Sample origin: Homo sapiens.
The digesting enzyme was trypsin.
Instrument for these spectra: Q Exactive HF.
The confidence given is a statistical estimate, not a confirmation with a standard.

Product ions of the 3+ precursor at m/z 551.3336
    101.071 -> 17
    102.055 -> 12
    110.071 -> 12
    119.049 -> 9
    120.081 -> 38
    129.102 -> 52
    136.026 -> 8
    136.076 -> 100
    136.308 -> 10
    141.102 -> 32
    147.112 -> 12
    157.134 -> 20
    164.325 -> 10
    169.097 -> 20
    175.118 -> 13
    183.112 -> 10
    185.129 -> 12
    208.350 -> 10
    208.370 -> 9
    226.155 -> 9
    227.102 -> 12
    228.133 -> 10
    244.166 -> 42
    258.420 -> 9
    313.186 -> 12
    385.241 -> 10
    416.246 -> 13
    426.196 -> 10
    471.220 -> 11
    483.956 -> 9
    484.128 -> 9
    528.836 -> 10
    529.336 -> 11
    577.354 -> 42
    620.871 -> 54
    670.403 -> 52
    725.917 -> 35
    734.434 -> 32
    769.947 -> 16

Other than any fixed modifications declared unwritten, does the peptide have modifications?
No.

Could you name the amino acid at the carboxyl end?
R = arginine.

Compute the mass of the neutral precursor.
1650.979 Da, obtained as 3 × (m/z − 1.00728).

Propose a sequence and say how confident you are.
  LAQVSPELLLASVRR [99%]

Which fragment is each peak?
y(11)^2+: 620.871
y(12)^2+: 670.403
y(10)^2+: 577.354
y(13)-NH3^2+: 725.917
y(13)^2+: 734.434
a(2): 157.134
Q immonium: 101.071
y(14)^2+: 769.947
y(1): 175.118
b(2): 185.129
b(3): 313.186
E immonium: 102.055
y(9)^2+ 13C: 529.336
internal LLAS: 385.241
y(9)^2+: 528.836

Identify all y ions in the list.
y1, y9, y10, y11, y12, y13 and y14.

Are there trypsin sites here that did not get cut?
The missed-cleavage count is 1, with no cut after R14.

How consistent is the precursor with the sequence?
Expected m/z 551.3333; deviation +0.5 ppm.